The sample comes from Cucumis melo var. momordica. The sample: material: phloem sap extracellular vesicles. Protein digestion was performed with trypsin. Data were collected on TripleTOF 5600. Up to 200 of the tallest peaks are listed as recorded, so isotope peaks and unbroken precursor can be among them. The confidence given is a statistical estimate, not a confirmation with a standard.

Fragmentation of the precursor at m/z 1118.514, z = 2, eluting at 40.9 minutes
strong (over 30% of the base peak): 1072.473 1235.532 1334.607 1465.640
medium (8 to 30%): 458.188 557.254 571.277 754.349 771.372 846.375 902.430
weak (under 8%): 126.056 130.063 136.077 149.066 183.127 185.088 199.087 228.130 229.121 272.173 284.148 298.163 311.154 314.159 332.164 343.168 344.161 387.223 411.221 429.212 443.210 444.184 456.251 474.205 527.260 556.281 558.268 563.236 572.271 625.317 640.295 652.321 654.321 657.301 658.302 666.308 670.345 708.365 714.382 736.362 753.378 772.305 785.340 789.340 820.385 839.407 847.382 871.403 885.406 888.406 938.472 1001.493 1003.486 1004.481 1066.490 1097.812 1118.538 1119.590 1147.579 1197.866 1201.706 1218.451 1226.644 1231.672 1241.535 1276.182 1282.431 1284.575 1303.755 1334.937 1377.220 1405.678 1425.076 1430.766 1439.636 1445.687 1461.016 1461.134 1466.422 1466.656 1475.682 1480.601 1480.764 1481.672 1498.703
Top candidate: INDLDVTMVYPEPWC(cam)MPR
Confidence: 0.99
Mods: carbamidomethylation on C15; Formula: C99H150N24O29S3; Monoisotopic mass: 2235.0163 Da; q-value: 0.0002; Protein's organism: Cucumis melo
Matched peaks: 272.173 [y2]; 563.236 [y4]; 846.375 [y6]; 1072.473 [y8]; 1235.532 [y9]; 1334.607 [y10]; 1465.640 [y11]; 228.130 [b2]; 456.251 [b4]; 571.277 [b5]; 670.345 [b6]; 902.430 [b8]; 1001.493 [b9]; 652.321 [b6-H2O]; 753.378 [b7-H2O]; 754.349 [b7-NH3]; 885.406 [b8-NH3]; 229.121 [internal DL]; 332.164 [internal VTM]; 458.188 [internal NDLD]; 136.077 [immonium Y]; 847.382 [y6 M+1]; 1466.656 [y11 M+1]